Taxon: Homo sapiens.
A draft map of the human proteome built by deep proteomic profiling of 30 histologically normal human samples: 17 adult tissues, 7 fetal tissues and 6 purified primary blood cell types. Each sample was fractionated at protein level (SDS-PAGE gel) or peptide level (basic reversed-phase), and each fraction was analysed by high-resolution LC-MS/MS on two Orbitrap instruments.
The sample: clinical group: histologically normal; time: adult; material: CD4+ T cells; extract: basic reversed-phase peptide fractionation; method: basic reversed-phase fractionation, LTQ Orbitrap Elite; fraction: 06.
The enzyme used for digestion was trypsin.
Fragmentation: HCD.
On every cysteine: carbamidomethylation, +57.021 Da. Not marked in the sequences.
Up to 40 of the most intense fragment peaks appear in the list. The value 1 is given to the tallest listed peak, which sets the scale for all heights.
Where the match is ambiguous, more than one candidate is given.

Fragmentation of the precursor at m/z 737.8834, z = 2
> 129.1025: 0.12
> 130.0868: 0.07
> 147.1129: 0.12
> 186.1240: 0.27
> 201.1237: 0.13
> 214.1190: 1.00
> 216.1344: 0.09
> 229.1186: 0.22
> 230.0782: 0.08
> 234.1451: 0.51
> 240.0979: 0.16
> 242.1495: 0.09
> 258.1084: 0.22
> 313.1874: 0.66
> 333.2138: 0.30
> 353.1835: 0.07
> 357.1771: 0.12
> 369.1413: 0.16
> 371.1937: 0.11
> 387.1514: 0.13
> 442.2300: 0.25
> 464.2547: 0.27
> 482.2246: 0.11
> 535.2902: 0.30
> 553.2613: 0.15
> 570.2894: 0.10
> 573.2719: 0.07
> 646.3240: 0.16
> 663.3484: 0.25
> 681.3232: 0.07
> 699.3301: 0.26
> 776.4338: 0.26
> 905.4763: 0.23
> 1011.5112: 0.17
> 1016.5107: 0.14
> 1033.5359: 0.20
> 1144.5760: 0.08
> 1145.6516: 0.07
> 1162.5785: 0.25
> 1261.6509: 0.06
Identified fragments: y1 +K at 147.1129 | y2 +S at 234.1451 | y3 +V at 333.2138 | y4 +M at 464.2547 | y5 +A at 535.2902 | y6 +Q at 663.3484 | y7 +I at 776.4338 | y8 +E at 905.4763 | y9 +Q at 1033.5359 | y10 +E at 1162.5785 | y11 +V at 1261.6509 | b2 +[Carbamyl]-GI at 214.1190 | b3 +V at 313.1874 | b4 +E at 442.2300 | b5 +Q at 570.2894 | b6 +E at 699.3301 | b9 +IQA at 1011.5112 | y1-H2O at 129.1025 | y1-NH3 at 130.0868 | y2-H2O at 216.1344 | y6-NH3 at 646.3240 | y9-NH3 at 1016.5107 | y10-H2O at 1144.5760 | b5-NH3 at 553.2613 | b6-H2O at 681.3232 | a2 at 186.1240 | VE-CO internal at 201.1237 | VE internal at 229.1186 | EQ-H2O internal at 240.0979 | IQ internal at 242.1495 | EQ internal at 258.1084 | QEI-H2O internal at 353.1835 | VEQ internal at 357.1771 | EQE-H2O internal at 369.1413 | QEI internal at 371.1937 | EQE internal at 387.1514
Likeliest peptide: [Carbamyl]-GIVEQEIQAMVSK, probability 99%
Modifications: carbamylation on the N-terminus | Calculated mass: 1473.7497 Da | Precursor error: +1.7 ppm | Cleavages seen: 11 of 12 | From protein: Huntingtin (HTT, P42858) | Taxon: Homo sapiens | Order taken from the database: G1-I2